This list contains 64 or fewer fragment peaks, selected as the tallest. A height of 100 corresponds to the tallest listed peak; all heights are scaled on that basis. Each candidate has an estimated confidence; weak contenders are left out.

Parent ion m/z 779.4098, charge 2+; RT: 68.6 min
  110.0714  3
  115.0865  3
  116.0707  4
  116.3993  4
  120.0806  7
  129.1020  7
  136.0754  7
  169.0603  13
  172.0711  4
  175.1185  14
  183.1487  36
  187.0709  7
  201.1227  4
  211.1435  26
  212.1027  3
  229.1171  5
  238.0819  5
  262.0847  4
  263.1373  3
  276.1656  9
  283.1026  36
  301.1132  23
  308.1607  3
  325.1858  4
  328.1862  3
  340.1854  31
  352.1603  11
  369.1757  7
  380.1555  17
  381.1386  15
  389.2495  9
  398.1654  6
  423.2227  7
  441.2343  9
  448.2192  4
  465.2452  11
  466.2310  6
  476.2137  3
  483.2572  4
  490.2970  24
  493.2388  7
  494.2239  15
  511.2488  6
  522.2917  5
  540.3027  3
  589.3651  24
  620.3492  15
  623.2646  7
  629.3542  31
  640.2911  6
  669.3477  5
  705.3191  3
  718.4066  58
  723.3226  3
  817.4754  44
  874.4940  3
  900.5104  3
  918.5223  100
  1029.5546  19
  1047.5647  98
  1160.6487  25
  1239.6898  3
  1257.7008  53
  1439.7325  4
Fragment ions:
ion	m/z
y8	918.5223
y9	1047.5647
y6	718.4066
y11	1257.7008
y7	817.4754
b3-H2O	283.1026
int(PL-CO)	183.1487
y11^2	629.3542
int(PLE)	340.1854
int(PL)	211.1435
y10	1160.6487
y4	490.2970
y5	589.3651
b3	301.1132
y9-H2O	1029.5546
b4-H2O	380.1555
y11-H2O^2	620.3492
b5-NH3	494.2239
b4-NH3	381.1386
y1	175.1185
b2-H2O	169.0603
y3	389.2495
int(PLET)	441.2343
y2	276.1656
b2	187.0709
b5-H2O	493.2388
b6-NH3	623.2646
b4	398.1654
b5	511.2488
b6	640.2911
int(PLETVE)	669.3477
int(VE)	229.1171
a5	483.2572
int(GN)	172.0711
int(TV)	201.1227
int(NPL)	325.1858
b7-H2O	723.3226
y8-H2O	900.5104
int(VEV)	328.1862
y11-H2O	1239.6898
int(NP)	212.1027
int(PLETV)	540.3027
Candidate: EGNPLETVEVTLTR (very high)
Modifications: none
Intensity explained: 88%
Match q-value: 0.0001
Observed mass: 1556.805 Da
Stretches of unproven order: E1-G2

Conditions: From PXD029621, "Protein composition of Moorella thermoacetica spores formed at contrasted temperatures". The biological material was derived from Moorella thermoacetica ATCC 39073. Sample conditions: strain: ATCC 39073; material: spores; treatment: sporulation at 55 °C; medium: meat liver agar; extract: total spore protein extract. Digestion enzyme: trypsin. MS instrument: Exactive Plus | fragmentation: HCD.